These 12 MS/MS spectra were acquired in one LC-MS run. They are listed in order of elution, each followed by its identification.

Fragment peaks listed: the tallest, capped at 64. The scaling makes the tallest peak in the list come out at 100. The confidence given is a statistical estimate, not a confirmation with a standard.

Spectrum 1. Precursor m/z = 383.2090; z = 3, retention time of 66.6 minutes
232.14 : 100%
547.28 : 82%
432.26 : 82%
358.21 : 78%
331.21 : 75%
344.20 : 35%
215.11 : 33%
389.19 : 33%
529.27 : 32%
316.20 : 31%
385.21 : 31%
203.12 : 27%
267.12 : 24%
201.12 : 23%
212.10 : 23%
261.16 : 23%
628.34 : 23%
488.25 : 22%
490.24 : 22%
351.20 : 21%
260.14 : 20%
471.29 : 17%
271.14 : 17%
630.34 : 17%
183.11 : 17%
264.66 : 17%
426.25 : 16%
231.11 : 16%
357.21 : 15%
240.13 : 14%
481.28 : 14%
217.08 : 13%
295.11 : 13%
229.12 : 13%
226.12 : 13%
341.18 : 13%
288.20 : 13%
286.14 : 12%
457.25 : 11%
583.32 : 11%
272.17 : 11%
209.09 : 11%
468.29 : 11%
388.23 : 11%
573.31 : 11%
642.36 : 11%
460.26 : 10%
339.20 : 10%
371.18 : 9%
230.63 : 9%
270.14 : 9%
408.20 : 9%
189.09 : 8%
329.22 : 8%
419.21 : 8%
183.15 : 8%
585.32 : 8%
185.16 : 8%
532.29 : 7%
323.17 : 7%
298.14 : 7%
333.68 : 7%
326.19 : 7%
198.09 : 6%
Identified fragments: y2 +GR = 232.14, y3 +V = 331.21, y4 +T = 432.26, y5 +D = 547.28, b2 +MK = 260.14, b3 +E = 389.19, b4 +V = 488.25, y2-NH3 = 215.11, y5-H2O = 529.27, y6-H2O = 642.36, b3-H2O = 371.18, b5-H2O = 583.32, a4 = 460.26, internal KEV-H2O = 339.20, internal KEV = 357.21
ID: MKEVIDTVGR
Estimated probability: 0.99
Theoretical neutral mass: 1146.6067 Da
Explained intensity: 41%
Backbone bonds with an ion: 7 of 9
Precursor neutral mass: 1146.605 Da

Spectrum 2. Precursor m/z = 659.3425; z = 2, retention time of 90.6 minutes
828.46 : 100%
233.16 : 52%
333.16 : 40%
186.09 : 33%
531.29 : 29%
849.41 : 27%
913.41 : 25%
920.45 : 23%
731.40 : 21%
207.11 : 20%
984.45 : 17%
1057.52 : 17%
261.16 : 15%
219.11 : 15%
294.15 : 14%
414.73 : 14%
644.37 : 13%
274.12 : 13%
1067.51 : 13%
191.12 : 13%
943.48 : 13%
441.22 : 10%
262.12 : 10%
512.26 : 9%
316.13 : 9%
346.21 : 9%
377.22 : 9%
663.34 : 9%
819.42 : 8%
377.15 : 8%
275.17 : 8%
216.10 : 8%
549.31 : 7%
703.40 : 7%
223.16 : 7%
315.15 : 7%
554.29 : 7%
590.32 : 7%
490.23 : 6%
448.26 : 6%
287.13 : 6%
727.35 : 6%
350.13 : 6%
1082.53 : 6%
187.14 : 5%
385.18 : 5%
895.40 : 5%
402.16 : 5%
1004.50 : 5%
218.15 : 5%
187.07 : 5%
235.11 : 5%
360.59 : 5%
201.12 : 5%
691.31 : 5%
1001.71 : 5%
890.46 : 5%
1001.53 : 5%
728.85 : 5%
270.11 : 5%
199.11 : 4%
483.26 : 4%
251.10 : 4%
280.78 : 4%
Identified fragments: y2 +AK = 218.15, y3 +G = 275.17, y4 +A = 346.21, y7 +GGA = 531.29, y8 +L = 644.37, y9 +S = 731.40, y10 +P = 828.46, y10++ = 414.73, y11 +D = 943.48, y12 +N = 1057.52, b2 +LF = 261.16, b4 +ND = 490.23, y2-NH3 = 201.12, b12-H2O = 1082.53, a2 = 233.16, internal FND = 377.15, internal PSLGGA = 483.26
ID: LFNDPSLGGAAGAK
Estimated probability: 0.99
Theoretical neutral mass: 1316.6725 Da
Explained intensity: 41%
Backbone bonds with an ion: 9 of 13
Precursor neutral mass: 1316.670 Da
Probably mixed in: NAFAGESQAFM[+15.9949]K/2 at m/z 658.80, with b2 = 186.09, y2 = 294.15, b3 = 333.16, y3 = 441.22, y4 = 512.26, y6 = 727.35, y8 = 913.41, y9 = 984.45

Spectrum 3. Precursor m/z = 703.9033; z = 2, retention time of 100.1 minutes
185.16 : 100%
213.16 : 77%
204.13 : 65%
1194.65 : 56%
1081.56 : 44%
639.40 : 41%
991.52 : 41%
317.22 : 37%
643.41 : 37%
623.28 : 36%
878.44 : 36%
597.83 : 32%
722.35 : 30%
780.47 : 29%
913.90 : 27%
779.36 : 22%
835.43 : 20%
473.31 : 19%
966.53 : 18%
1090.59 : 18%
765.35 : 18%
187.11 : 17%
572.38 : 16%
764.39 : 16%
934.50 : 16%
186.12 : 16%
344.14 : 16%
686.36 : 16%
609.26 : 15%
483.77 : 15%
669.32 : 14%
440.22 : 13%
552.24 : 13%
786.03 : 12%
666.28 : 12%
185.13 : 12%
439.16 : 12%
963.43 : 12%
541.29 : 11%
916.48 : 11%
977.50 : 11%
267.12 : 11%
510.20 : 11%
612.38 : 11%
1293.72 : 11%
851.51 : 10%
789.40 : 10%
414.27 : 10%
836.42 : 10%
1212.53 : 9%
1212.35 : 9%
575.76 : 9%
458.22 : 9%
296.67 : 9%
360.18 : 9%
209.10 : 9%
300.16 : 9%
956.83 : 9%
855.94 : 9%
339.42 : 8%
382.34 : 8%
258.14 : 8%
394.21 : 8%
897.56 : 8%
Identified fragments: y2 +GK = 204.13, y3 +I = 317.22, y5 +GV = 473.31, y6 +V = 572.38, y7 +A = 643.41, y8 +H = 780.47, y9 +A = 851.51, y10 +D = 966.53, y10++ = 483.77, y11 +D = 1081.56, y11++ = 541.29, y12 +I = 1194.65, y12++ = 597.83, y13 +V = 1293.72, b2 +IV = 213.16, b7 = 764.39, b8 +A = 835.43, b9 +V = 934.50, b10 +G = 991.52, b11 +V = 1090.59, y2-H2O = 186.12, y2-NH3 = 187.11, a2 = 185.16, internal AH = 209.10, internal IDD = 344.14, internal DDAH = 439.16
ID: IVIDDAHAVGVIGK
Estimated probability: 0.99
Theoretical neutral mass: 1405.7929 Da
Explained intensity: 59%
Backbone bonds with an ion: 12 of 13
Precursor neutral mass: 1405.792 Da

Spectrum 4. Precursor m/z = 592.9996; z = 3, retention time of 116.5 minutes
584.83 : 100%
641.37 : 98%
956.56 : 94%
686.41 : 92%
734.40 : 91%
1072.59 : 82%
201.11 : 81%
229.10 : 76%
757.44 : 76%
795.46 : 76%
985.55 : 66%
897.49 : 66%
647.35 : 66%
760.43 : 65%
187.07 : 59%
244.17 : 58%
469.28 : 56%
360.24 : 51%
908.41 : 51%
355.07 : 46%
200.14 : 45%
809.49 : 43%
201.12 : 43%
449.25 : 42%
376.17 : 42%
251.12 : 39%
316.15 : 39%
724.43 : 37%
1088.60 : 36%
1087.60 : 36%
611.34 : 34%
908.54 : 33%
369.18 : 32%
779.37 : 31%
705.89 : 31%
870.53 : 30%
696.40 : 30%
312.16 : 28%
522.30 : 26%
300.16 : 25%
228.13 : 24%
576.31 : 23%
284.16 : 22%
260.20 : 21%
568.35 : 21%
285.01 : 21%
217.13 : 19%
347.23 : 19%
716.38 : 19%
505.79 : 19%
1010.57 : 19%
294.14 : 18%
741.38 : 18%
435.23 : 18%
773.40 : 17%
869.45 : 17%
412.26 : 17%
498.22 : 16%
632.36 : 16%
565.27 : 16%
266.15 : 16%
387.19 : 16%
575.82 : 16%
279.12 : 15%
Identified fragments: y2 +IK = 260.20, y5 +TSY = 611.34, y6 +L = 724.43, y7 +A = 795.46, y8 +L = 908.54, b2 +NL = 228.13, b6 = 741.38, b7 +Q = 869.45, b7++ = 435.23, a2 = 200.14
ID: NLKQEQQLALTSYIK
Estimated probability: 0.90
Theoretical neutral mass: 1775.9781 Da
Explained intensity: 12%
Backbone bonds with an ion: 7 of 14
Precursor neutral mass: 1775.977 Da

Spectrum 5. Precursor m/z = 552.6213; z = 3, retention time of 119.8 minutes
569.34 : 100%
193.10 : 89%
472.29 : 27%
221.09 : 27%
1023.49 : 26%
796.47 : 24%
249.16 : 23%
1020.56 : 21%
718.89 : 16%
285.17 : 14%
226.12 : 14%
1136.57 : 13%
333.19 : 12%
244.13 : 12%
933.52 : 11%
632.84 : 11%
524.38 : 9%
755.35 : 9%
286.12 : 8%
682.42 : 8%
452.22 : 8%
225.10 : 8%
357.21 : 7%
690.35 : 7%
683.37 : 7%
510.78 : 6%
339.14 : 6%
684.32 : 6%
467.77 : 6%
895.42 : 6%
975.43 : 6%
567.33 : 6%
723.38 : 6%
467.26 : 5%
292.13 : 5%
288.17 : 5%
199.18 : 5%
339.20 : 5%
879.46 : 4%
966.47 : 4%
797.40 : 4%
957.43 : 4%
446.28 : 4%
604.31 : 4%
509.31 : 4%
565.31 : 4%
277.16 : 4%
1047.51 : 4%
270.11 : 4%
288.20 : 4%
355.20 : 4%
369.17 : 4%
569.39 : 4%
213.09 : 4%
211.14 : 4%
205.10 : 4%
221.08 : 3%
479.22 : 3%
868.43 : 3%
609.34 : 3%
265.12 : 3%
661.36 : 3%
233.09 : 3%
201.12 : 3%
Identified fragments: y2 +WK = 333.19, y3 +L = 446.28, y4 +Y = 609.34, y5 +N = 723.38, y7 +GD = 895.42, y8 +A = 966.47, y9 +G = 1023.49, y10 +I = 1136.57, y11++ +K = 632.84, y12++ +D = 690.35, b2 +YL = 277.16, b10 = 1047.51, a2 = 249.16
ID: YLDKIGAGDNYLWK
Estimated probability: 0.99
Theoretical neutral mass: 1654.8355 Da
Explained intensity: 18%
Backbone bonds with an ion: 10 of 13
Precursor neutral mass: 1654.842 Da

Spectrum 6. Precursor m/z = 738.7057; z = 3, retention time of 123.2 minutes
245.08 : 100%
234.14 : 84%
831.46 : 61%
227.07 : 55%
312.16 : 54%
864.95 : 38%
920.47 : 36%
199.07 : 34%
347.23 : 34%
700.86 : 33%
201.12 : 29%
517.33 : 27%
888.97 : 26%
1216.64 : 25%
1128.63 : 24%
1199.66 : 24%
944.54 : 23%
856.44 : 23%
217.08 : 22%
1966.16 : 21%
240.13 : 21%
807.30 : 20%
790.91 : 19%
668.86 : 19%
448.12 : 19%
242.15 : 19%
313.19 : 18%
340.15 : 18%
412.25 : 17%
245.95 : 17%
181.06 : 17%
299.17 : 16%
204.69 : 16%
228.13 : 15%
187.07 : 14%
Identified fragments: y2 +SK = 234.14, y3 +I = 347.23, y5 +GI = 517.33, y8 +GEQ = 831.46, y9 +L = 944.54, y13++ = 700.86, y17++ = 864.95, b2 +ED = 245.08, y11-CH4SO = 1128.63, y12-CH4SO = 1199.66, y13-CH4SO++ = 668.86, y17-NH3++ = 856.44, y18-NH3++ = 920.47, b2-H2O = 227.07, b3-H2O = 340.15, a2 = 217.08, internal GE = 187.07, internal SI = 201.12, internal IQ = 242.15, internal IQG = 299.17
ID: EDIQGSIAHATM[+15.9949]LGEQGIISK
Estimated probability: 0.90
Theoretical neutral mass: 2213.0998 Da
Explained intensity: 67%
Backbone bonds with an ion: 8 of 20
Precursor neutral mass: 2213.095 Da

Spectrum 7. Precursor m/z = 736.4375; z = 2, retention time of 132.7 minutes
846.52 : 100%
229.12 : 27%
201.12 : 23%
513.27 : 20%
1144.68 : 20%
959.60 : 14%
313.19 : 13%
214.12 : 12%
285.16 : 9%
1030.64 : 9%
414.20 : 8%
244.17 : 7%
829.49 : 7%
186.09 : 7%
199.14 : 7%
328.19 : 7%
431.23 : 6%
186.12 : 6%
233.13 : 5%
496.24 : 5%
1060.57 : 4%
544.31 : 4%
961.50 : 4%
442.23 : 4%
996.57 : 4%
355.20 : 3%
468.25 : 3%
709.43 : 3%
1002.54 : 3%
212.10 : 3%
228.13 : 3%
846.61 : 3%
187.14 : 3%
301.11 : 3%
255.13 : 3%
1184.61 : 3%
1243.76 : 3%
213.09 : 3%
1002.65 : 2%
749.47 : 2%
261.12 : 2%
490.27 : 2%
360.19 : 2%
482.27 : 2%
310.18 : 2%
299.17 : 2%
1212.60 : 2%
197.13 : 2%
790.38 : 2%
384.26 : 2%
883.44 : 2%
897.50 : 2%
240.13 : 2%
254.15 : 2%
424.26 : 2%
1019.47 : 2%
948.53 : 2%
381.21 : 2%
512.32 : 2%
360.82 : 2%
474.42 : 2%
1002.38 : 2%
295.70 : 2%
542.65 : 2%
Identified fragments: y6 = 749.47, y7 +P = 846.52, y8 +I = 959.60, y9 +A = 1030.64, y10 +N = 1144.68, y11 +V = 1243.76, b2 +DL = 229.12, b3 +V = 328.19, b4 +N = 442.23, b5 +A = 513.27, y7-NH3 = 829.49, b3-H2O = 310.18, b5-NH3 = 496.24, a2 = 201.12, internal NA = 186.09, internal VN-CO = 186.12, internal VN = 214.12, internal PY-CO = 233.13, internal PY = 261.12, internal VNA = 285.16, internal NAI = 299.17, internal PYV = 360.19, internal PYVA = 431.23, internal PYVAI = 544.31
ID: DLVNAIPYVAIKR
Estimated probability: 0.99
Theoretical neutral mass: 1470.8558 Da
Explained intensity: 70%
Backbone bonds with an ion: 6 of 12
Precursor neutral mass: 1470.860 Da

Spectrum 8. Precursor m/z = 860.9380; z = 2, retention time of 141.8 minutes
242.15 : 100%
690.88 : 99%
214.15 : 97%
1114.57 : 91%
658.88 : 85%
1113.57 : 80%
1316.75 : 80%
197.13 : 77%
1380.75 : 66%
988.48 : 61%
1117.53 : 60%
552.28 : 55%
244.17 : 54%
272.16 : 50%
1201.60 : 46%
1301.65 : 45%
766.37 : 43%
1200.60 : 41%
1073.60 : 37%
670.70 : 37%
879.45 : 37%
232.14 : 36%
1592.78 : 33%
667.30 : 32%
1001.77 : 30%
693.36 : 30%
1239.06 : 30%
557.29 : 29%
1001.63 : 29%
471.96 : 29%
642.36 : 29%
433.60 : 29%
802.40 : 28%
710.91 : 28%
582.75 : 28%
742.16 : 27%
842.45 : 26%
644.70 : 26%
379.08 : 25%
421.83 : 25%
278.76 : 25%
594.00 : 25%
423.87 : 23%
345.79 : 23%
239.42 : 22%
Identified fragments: y2 +GR = 232.14, y8 = 802.40, y9 +W = 988.48, y10 +E = 1117.53, y15 = 1592.78
ID: KGFTAVEWGGILDDGR
Estimated probability: 0.90
Theoretical neutral mass: 1719.8580 Da
Explained intensity: 11%
Backbone bonds with an ion: 5 of 15
Precursor neutral mass: 1719.861 Da
Probably mixed in: TGLFTSPHLVDFTER/2 at m/z 860.44, with b3 = 272.16, y4 = 552.28, y5 = 667.30, y6 = 766.37, y7 = 879.45, y9 = 1113.57, y10 = 1200.60, y11 = 1301.65

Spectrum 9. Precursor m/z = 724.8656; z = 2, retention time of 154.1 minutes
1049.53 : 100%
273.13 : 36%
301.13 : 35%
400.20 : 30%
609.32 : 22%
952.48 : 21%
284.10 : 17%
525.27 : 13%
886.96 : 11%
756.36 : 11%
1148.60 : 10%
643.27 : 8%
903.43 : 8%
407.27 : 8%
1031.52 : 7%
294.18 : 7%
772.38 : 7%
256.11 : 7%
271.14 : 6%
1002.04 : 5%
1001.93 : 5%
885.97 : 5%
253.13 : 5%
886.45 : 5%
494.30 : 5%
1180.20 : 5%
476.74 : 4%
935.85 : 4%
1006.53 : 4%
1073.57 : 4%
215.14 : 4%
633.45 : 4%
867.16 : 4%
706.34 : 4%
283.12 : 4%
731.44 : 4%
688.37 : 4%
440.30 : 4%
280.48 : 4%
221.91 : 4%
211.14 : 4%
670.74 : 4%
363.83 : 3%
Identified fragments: y5 = 643.27, y6 +I = 756.36, y8 +PV = 952.48, y8++ = 476.74, y9 +P = 1049.53, y9++ = 525.27, y10 +V = 1148.60, b2 +NW = 301.13, b3 +V = 400.20, y9-H2O = 1031.52, b2-H2O = 283.12, b2-NH3 = 284.10, a2 = 273.13, internal VPP = 294.18, internal PPVI = 407.27, internal PPVIS = 494.30, internal PPVISD = 609.32
ID: NWVPPVISDYMK
Estimated probability: 0.90
Theoretical neutral mass: 1447.7170 Da
Explained intensity: 73%
Backbone bonds with an ion: 5 of 11
Precursor neutral mass: 1447.717 Da

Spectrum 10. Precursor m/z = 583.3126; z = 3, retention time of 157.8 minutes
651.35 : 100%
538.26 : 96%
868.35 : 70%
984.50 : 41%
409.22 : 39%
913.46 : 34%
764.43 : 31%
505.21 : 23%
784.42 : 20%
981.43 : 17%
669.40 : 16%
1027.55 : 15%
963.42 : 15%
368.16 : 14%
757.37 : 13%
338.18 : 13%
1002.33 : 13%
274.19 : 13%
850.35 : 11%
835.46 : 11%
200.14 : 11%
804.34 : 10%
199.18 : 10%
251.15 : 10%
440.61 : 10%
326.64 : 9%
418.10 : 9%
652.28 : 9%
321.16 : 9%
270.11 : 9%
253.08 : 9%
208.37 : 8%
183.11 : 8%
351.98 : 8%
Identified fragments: y2 +YR = 338.18, y3 +A = 409.22, y4 +E = 538.26, y5 +I = 651.35, y6 +L = 764.43, y7 +A = 835.46, b6 = 669.40, b7 +D = 784.42, b8 +E = 913.46, b9 +A = 984.50, y2-NH3 = 321.16, a2 = 200.14
ID: NLKAEIDEALIEAYR
Estimated probability: 0.99
Theoretical neutral mass: 1746.9152 Da
Explained intensity: 57%
Backbone bonds with an ion: 8 of 14
Precursor neutral mass: 1746.916 Da

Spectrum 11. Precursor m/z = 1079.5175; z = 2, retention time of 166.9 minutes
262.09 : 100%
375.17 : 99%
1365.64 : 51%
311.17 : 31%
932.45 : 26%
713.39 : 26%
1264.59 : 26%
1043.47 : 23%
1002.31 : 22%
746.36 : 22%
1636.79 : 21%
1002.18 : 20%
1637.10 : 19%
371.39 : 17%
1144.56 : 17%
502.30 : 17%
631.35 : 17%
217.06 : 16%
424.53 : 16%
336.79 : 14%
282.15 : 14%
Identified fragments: y5 = 502.30, y6 +E = 631.35, y7 +D = 746.36, y8 +W = 932.45, y11 +GFQ = 1264.59, y12 +T = 1365.64, y15 +TGI = 1636.79, b2 +M[+15.9949]N = 262.09, b3 +L = 375.17, y9-NH3 = 1043.47, b3-CH4SO = 311.17
ID: M[+15.9949]NLFTGITGFQWDEGNLAK
Estimated probability: 0.99
Theoretical neutral mass: 2157.0201 Da
Explained intensity: 70%
Backbone bonds with an ion: 9 of 18
Precursor neutral mass: 2157.020 Da

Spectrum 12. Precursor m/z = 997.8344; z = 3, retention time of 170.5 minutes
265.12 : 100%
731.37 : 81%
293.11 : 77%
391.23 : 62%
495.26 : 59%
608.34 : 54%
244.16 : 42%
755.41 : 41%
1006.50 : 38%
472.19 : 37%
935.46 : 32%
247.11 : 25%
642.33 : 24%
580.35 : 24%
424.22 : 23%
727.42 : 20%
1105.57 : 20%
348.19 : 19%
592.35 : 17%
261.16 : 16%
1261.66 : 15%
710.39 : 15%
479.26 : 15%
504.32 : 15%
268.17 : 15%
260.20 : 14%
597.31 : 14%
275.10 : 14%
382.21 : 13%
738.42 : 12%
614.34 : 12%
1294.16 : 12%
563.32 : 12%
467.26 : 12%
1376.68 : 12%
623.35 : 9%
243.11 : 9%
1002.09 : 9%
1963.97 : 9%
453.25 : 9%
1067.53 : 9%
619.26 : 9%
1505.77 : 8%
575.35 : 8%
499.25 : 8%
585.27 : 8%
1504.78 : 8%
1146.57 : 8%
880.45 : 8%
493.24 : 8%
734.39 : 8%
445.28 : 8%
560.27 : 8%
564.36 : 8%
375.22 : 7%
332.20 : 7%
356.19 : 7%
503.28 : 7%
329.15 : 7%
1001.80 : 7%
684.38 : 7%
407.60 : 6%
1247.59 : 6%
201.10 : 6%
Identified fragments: y2 +IK = 260.20, y3 +D = 375.22, y4 +Q = 503.28, y6 +PM = 731.37, y8 +GF = 935.46, y9 +A = 1006.50, y10 +V = 1105.57, y12 +GV = 1261.66, y13 +D = 1376.68, y14 +K = 1504.78, y18 = 1963.97, y20++ +GI = 1067.53, b2 +EY = 293.11, b2-H2O = 275.10, a2 = 265.12, internal NAG = 243.11, internal PAV = 268.17, internal QEA = 329.15, internal AVNA = 356.19, internal PAVN = 382.21, internal PAVNA = 453.25, internal PMQD = 472.19, internal PMQDI = 585.27
ID: EYIPAVNAGIQEAMKDGVVAGFPMQDIK
Estimated probability: 0.90
Theoretical neutral mass: 2990.4882 Da
Explained intensity: 44%
Backbone bonds with an ion: 13 of 27
Precursor neutral mass: 2990.481 Da

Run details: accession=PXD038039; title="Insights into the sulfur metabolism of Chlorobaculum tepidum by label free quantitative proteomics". The biological source of the sample is Chlorobaculum tepidum TLS. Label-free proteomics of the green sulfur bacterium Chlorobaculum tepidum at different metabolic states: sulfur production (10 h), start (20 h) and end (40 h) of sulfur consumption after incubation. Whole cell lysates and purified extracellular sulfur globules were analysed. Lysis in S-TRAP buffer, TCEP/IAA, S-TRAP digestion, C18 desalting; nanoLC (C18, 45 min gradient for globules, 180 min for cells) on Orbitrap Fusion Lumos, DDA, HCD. Digestion enzyme: trypsin. The method of fragmentation was HCD.